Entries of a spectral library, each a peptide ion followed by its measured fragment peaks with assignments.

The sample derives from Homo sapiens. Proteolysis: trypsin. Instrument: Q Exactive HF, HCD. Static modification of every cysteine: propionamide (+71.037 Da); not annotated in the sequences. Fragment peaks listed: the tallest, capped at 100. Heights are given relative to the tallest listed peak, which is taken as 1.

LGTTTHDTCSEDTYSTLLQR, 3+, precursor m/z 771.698
171.113 / 0.047 "b2"; 175.119 / 0.329 "y1"; 217.082 / 0.079; 226.119 / 0.221; 235.145 / 0.083;
237.123 / 0.081; 242.187 / 0.147; 251.103 / 0.049; 260.196 / 0.056; 263.140 / 0.116;
272.125 / 0.072; 290.147 / 0.135; 303.178 / 0.080 "y2"; 310.177 / 0.203; 339.205 / 0.096;
350.136 / 0.076; 357.215 / 0.149; 381.215 / 0.205; 392.183 / 0.150; 400.183 / 0.065;
416.263 / 0.135 "y3"; 435.185 / 0.046; 436.190 / 0.051; 463.221 / 0.291; 506.229 / 0.048;
510.258 / 0.224; 513.272 / 0.052; 527.215 / 0.053; 529.349 / 0.112 "y4"; 566.256 / 0.131;
581.261 / 0.044; 593.287 / 0.101; 598.288 / 0.119; 626.283 / 0.102; 630.395 / 0.226 "y5";
650.296 / 0.089; 650.797 / 0.206; 666.771 / 0.054 "b12++"; 678.874 / 0.244; 701.717 / 0.056;
702.056 / 0.087; 703.315 / 0.265; 704.320 / 0.339; 708.288 / 0.068 "b13-H2O++"; 714.330 / 0.067;
714.844 / 0.336; 717.301 / 0.064 "b13++"; 717.427 / 0.653 "y6"; 726.348 / 0.053 "b7"; 728.378 / 0.062;
739.392 / 0.072; 750.098 / 0.107; 750.764 / 0.050; 754.354 / 0.128; 762.391 / 0.107;
762.883 / 0.067; 763.373 / 0.060; 802.385 / 0.160; 803.388 / 0.284; 827.392 / 0.093 "b8";
838.460 / 0.054; 880.490 / 0.349 "y7"; 890.427 / 0.053; 931.517 / 0.052; 949.455 / 0.156;
950.457 / 0.393; 951.460 / 0.427; 955.416 / 0.044; 968.535 / 0.062; 975.508 / 0.045;
976.519 / 0.060; 981.540 / 0.166 "y8"; 983.444 / 0.049; 1001.435 / 0.086 "b9"; 1003.458 / 0.045;
1018.543 / 0.213; 1020.497 / 0.136; 1021.492 / 0.362; 1022.497 / 0.422; 1078.553 / 0.060 "y9-H2O";
1088.473 / 0.046 "b10"; 1096.567 / 0.211 "y9"; 1131.629 / 0.164; 1183.554 / 0.056; 1184.560 / 0.213;
1185.560 / 0.408; 1217.515 / 0.072 "b11"; 1224.583 / 0.053; 1225.591 / 0.079; 1252.638 / 0.055;
1282.575 / 0.044; 1283.572 / 0.046; 1298.600 / 0.055; 1299.592 / 0.342; 1300.589 / 1.000;
1332.546 / 0.076 "b12"; 1356.734 / 0.054; 1367.663 / 0.092; 1415.579 / 0.080 "b13-H2O"; 1433.569 / 0.050
Posterior probability: 99%

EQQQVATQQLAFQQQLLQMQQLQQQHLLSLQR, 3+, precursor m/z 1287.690
303.178 / 0.119 "y2"; 303.393 / 0.079; 339.167 / 0.078; 351.130 / 0.097; 356.194 / 0.084 "internal QQV";
368.157 / 0.431 "b3-H2O"; 385.183 / 0.192 "internal QQQ"; 386.171 / 0.081 "b3"; 416.259 / 0.082 "y3"; 479.189 / 0.107;
496.216 / 0.454 "b4-H2O"; 503.295 / 0.346 "y4"; 514.227 / 0.167 "b4"; 573.289 / 0.182; 595.283 / 0.392 "b5-H2O";
613.296 / 0.209 "b5"; 616.377 / 0.267 "y5"; 666.320 / 0.124 "b6-H2O"; 684.331 / 0.105 "b6"; 723.374 / 0.080;
729.463 / 0.190 "y6"; 761.385 / 0.090; 767.368 / 0.084 "b7-H2O"; 866.523 / 0.310 "y7"; 875.969 / 0.084 "y14++";
876.475 / 0.100 "y14++ M+1"; 939.997 / 0.080 "y15++"; 940.506 / 0.146 "y15++ M+1"; 974.509 / 0.107; 994.588 / 0.206 "y8";
995.576 / 0.082; 996.557 / 0.104 "y16++"; 997.045 / 0.090; 1041.497 / 0.078 "b9"; 1053.579 / 0.078;
1071.539 / 0.115; 1117.616 / 0.111; 1122.642 / 0.279 "y9"; 1136.581 / 0.078 "b10-H2O"; 1170.614 / 0.078;
1173.142 / 0.078; 1181.144 / 0.082 "y19++"; 1181.652 / 0.139 "y19++ M+1"; 1236.669 / 0.112 "y20-NH3++"; 1237.651 / 0.077;
1239.627 / 0.077; 1245.169 / 0.080 "y20++"; 1245.676 / 0.169 "y20++ M+1"; 1246.656 / 0.079; 1250.698 / 0.266 "y10";
1266.943 / 0.081; 1273.632 / 0.084; 1282.294 / 0.094; 1289.710 / 0.128; 1318.716 / 0.224 "y21++";
1319.216 / 0.412 "y21++ M+1"; 1320.725 / 0.123; 1354.240 / 0.272 "y22++"; 1354.727 / 0.541; 1363.787 / 0.187 "y11";
1368.730 / 0.277; 1369.707 / 0.142; 1402.241 / 0.092 "y23-NH3++"; 1402.704 / 0.090; 1410.764 / 0.190 "y23++";
1411.270 / 0.374 "y23++ M+1"; 1458.752 / 0.082; 1466.292 / 0.141 "y24-NH3++"; 1466.784 / 0.290 "y24-NH3++ M+1"; 1469.765 / 0.186;
1474.807 / 0.205 "y24++"; 1491.842 / 0.160 "y12"; 1521.778 / 0.196; 1522.728 / 0.188; 1523.775 / 0.109;
1530.327 / 0.132 "y25-NH3++"; 1538.821 / 0.137 "y25++"; 1568.828 / 0.080; 1580.842 / 0.086 "y26-NH3++"; 1589.356 / 0.231 "y26++";
1589.855 / 0.635 "y26++ M+1"; 1616.362 / 0.192 "y27-NH3++"; 1619.900 / 0.183 "y13"; 1624.870 / 0.389 "y27++"; 1625.375 / 1.000 "y27++ M+1";
1630.802 / 0.081; 1641.834 / 0.079; 1666.394 / 0.125; 1674.394 / 0.114 "y28++"; 1674.906 / 0.345 "y28++ M+1";
1730.433 / 0.082; 1738.926 / 0.140; 1750.951 / 0.261 "y14"; 1879.015 / 0.230 "y15"; 1992.107 / 0.191 "y16";
1994.077 / 0.078; 2105.149 / 0.089 "y17"; 2106.205 / 0.098; 2233.274 / 0.088; 2234.243 / 0.096
Posterior probability: 99%